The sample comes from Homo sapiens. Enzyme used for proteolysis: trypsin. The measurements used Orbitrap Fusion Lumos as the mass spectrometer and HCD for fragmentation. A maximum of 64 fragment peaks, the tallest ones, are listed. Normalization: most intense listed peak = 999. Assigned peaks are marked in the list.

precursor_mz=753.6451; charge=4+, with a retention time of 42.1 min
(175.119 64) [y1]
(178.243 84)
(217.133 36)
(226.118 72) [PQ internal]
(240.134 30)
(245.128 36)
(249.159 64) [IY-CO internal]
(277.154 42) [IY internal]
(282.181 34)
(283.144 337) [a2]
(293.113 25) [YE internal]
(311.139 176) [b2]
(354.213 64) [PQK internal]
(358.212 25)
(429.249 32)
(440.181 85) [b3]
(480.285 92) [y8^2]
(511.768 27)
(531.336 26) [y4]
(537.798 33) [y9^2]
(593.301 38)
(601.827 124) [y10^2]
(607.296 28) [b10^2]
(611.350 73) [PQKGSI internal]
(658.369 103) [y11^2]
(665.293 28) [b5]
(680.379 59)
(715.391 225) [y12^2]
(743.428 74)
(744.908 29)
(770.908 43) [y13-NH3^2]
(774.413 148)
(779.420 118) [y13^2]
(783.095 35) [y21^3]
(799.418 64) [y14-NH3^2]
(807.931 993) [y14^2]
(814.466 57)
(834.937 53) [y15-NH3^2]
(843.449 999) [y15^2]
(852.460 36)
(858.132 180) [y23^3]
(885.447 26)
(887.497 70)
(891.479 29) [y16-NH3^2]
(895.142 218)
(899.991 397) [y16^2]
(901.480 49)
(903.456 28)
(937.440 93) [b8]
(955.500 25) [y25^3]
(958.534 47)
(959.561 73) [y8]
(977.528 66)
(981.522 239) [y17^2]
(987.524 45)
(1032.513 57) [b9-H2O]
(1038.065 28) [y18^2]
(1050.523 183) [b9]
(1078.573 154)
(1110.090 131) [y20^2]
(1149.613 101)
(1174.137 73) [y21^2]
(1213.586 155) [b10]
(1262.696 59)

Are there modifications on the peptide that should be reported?
No reportable modification.

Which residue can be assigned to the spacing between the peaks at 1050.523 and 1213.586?
A difference of 163.063 is observed; it matches tyrosine (Y), residue mass 163.063.

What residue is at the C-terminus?
That is arginine (R).

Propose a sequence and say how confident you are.
FYEPQKGSIYLAGQNIQDVSLESLRR
Confidence: firm
Alternatives: none found

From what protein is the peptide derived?
Iron-sulfur clusters transporter ABCB7, mitochondrial (ABCB7, O75027), residues 521 to 546.

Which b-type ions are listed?
b2, b3, b5, b8, b9 and b10.

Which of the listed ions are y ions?
y1, y4, y8, y9, y10, y11, y12, y13, y14, y15, y16, y17, y18, y20, y21, y23 and y25.

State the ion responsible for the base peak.
The m/z 843.449 peak is y15^2, meaning the last 15 residues (AGQNIQDVSLESLRR), charge 2+.